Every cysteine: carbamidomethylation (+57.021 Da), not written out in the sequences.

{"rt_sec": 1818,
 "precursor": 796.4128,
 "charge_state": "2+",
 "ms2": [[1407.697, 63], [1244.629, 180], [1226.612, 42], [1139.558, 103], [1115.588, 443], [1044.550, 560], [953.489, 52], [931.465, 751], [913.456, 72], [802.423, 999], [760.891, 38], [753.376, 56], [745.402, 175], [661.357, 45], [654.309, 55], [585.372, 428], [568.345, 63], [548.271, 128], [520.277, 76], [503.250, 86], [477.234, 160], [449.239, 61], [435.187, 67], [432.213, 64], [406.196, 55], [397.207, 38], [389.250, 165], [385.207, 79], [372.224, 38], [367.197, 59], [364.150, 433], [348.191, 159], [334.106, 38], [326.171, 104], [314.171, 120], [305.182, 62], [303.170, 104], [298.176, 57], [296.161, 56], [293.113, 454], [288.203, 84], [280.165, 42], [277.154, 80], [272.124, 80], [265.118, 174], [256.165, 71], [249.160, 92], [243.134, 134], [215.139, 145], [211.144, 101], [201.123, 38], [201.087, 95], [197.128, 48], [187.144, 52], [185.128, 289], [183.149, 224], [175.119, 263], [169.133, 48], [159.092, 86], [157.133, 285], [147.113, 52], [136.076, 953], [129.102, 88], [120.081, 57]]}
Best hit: LEPIDASIIYADGSK
Chance of being right: 99%
Alternative assignments: nothing close
Modifications: none; Bond coverage: 7 of 14; Neutral mass: 1590.811 Da; Stretches of unproven order: L1-E2, P3-I4, D5-A6, S7-I8, I9-Y10, D12-S14
Explained peaks: 129.102 y1-H2O | 136.076 imm. Y | 147.113 y1 | 215.139 a2 | 243.134 b2 | 326.171 internal-PID | 348.191 internal-IYA | 397.207 internal-PIDA | 406.196 y4 | 477.234 y5 | 753.376 y7 | 953.489 y9 | 1115.588 b10 | 1139.558 y11

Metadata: Digest: trypsin. Instrument = Q Exactive; fragmentation = HCD.